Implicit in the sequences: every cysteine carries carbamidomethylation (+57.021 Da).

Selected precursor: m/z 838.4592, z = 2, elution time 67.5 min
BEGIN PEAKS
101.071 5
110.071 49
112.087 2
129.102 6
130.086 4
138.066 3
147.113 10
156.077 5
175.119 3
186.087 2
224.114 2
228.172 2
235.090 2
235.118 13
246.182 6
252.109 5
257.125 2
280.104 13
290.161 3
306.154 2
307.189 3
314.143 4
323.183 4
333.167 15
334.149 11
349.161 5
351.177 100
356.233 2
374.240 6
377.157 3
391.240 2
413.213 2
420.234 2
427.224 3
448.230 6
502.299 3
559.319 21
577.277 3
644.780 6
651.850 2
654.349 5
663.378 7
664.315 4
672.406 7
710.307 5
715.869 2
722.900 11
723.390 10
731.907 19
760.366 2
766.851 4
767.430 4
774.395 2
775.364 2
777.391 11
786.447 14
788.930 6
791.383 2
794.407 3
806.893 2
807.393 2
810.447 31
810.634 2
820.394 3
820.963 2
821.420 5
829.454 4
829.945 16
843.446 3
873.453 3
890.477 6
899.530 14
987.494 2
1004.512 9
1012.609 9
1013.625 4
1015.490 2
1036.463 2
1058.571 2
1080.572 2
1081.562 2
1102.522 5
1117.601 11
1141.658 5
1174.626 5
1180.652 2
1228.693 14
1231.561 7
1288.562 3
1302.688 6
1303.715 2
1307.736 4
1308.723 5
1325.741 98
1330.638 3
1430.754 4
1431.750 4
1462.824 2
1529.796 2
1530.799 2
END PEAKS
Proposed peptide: VNHPSEILNIGQQVK
Chance of being right: 99%
Could also be: n/a
Mods: none
Calculated monoisotopic mass: 1674.9053 Da
Intensity explained: 78%
Bond coverage: 14 of 14
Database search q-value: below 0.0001
Observed mass: 1674.904 Da
Residues the ladder does not order: none
Explained peaks: y1 147.113; y2 246.182; y3 374.240; y4 502.299; y5 559.319; y6 672.406; y7 786.447; y8 899.530; y9 1012.609; y10 1141.658; y11 1228.693; y12 1325.741; y12++ 663.378; y13 1462.824; y13++ 731.907; y14++ 788.930; b3 351.177; b4 448.230; b6 664.315; b7 777.391; b8 890.477; b9 1004.512; b10 1117.601; b11 1174.626; b12 1302.688; b12++ 651.850; b13 1430.754; b13++ 715.869; b14 1529.796; y1-H2O 129.102; y1-NH3 130.086; y2-H2O 228.172; y12-H2O 1307.736; y12-NH3 1308.723; y13-H2O++ 722.900; y13-NH3++ 723.390; b3-H2O 333.167; b3-NH3 334.149; b7-NH3 760.366; b8-NH3 873.453; b9-NH3 987.494; a3 323.183; a4 420.234; prec-H2O++ 829.454; prec-NH3++ 829.945; int GQ 186.087; int NH-CO 224.114; int HP 235.118; int NH 252.109; int QQ 257.125; int NHP 349.161; int NIGQ 413.213; int PSEILN 654.349; Q immonium 101.071; H immonium 110.071; b13 isotope 1431.750; b14 isotope 1530.799

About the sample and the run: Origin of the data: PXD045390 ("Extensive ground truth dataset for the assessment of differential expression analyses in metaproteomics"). Proteins were proteolysed with trypsin. Acquisition details: instrument Orbitrap Exploris 480, fragmentation HCD.